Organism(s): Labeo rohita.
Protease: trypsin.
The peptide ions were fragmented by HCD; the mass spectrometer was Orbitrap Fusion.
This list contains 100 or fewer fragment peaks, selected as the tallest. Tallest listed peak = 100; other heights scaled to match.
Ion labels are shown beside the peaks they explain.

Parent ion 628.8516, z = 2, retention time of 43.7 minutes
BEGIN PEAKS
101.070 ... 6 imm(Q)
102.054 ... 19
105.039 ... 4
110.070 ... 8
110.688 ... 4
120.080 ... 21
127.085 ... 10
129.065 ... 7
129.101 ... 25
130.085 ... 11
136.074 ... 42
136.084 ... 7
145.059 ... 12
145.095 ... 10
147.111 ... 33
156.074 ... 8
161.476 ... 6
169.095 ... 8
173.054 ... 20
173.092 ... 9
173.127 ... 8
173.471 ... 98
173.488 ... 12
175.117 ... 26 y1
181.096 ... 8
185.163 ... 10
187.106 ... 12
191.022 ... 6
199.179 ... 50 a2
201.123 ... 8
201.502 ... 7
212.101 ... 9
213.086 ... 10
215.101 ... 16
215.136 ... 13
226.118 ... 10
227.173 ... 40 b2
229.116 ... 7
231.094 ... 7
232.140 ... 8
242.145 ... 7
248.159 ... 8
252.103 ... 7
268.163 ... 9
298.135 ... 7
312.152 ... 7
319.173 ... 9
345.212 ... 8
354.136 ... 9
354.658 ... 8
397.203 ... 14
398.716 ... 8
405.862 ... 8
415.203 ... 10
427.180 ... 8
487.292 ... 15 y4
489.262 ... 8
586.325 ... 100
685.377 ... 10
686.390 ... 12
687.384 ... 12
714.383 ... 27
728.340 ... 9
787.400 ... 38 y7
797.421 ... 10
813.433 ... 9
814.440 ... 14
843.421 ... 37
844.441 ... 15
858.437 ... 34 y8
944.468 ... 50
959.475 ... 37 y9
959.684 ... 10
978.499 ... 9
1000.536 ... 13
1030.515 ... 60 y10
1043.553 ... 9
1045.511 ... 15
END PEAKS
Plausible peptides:
* LLATAGQDNVVR (99%)
Modified residues: none | Chemical formula: C53H93N17O18 | Intensity explained: 23% | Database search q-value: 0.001 | Precursor neutral mass: 1255.689 Da | Residues whose order the peaks leave open: G6-D8, N9-V11
Probably mixed in: VDVTEQPGLSGR, charge 2, m/z 629.33; its peaks: 215.10 b2; 232.14 y2; 586.33 y6; 714.38 y7; 843.42 y8; 944.47 y9